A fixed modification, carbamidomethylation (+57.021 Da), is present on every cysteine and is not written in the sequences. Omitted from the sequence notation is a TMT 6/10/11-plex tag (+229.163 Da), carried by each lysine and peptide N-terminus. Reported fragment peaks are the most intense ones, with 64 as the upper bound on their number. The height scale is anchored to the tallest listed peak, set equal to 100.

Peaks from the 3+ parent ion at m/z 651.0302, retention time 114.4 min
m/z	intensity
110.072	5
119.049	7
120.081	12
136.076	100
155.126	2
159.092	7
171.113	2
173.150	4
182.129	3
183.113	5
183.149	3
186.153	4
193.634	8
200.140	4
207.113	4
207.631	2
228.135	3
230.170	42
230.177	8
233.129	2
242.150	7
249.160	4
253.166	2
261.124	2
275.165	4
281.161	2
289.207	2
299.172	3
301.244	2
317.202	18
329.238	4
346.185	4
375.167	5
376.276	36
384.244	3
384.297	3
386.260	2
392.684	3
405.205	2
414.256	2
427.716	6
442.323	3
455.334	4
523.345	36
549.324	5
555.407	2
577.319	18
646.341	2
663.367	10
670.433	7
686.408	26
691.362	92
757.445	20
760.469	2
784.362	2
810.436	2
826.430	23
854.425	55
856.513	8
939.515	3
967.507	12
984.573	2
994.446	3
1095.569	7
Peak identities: 376.276: y1, 523.345: y2, 686.408: y3, 757.445: y4, 856.513: y5, 984.573: y6, 317.202: b1, 414.256: b2, 577.319: b3, 691.362: b4, 854.425: b5, 967.507: b6, 1095.569: b7, 289.207: a1, 386.260: a2, 663.367: a4, 826.430: a5, 939.515: a6, 171.113: internal VA, 200.140: internal QV-CO, 228.135: internal QV, 233.129: internal PY-CO, 242.150: internal LQ, 261.124: internal PY, 299.172: internal QVA, 375.167: internal PYN, 120.081: Imm-F, 136.076: Imm-Y, 230.170: intact tag
Putative IDs:
  SPYNYLQVAYFK | very high, 99%
Mods: only the fixed ones
Mass error: +1.6 ppm
Explained intensity: 81%
Protein match: Prolyl 3-hydroxylase 1 (P3H1, Q32P28)
Organism: Homo sapiens
Neutral mass: 1950.069 Da
Order taken from the database: none

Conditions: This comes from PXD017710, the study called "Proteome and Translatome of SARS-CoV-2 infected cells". Species of origin: Homo sapiens. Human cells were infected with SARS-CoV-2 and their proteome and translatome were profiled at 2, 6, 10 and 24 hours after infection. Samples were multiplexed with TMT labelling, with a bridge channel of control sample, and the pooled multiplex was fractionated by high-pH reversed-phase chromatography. Experimental condition: run type: fraction series; material: cells; fraction: 7. The peptides result from digestion with trypsin. Instrument: Q Exactive HF, HCD.